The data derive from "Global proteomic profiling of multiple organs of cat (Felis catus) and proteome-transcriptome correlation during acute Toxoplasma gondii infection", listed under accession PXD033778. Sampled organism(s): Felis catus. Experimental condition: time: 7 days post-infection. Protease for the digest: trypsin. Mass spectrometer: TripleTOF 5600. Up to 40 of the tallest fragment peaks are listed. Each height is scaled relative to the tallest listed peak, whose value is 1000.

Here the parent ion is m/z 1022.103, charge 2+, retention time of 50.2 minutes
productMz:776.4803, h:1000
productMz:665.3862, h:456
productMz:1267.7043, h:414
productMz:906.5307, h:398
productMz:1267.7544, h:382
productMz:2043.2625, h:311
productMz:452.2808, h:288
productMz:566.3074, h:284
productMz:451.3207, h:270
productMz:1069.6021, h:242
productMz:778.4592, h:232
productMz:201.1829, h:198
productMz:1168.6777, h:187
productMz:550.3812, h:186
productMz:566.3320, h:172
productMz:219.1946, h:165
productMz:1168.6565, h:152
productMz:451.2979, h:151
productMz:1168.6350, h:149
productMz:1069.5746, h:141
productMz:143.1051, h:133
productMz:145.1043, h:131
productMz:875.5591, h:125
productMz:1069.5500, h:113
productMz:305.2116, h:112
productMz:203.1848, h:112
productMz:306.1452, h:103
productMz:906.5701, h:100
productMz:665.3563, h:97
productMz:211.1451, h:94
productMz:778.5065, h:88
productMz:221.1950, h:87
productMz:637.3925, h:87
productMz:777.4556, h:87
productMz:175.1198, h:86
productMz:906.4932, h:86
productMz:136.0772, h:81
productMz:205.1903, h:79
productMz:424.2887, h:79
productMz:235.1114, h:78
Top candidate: [+304.2054]-FNVLQYVVPEVK[+304.2054] 99%
Chemical formula: C83[13C]14H155N21[15N]2O24; Explained intensity: 52%; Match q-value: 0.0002; Protein: Eukaryotic translation initiation factor 3 subunit A (EIF3A, A0ABI7WQT7); Residues: 377-388; Taxon: Felis catus; Observed mass: 2042.191 Da
Peak annotations: 136.0772 = imm(Y), 305.2116 = whole tag, 424.2887 = a1, 451.3207 = y1, 452.2808 = b1, 550.3812 = y2, 566.3320 = b2, 637.3925 = a3, 665.3862 = b3, 776.4803 = y4, 875.5591 = y5, 906.5307 = b5, 1069.6021 = b6, 1168.6565 = b7, 1267.7544 = b8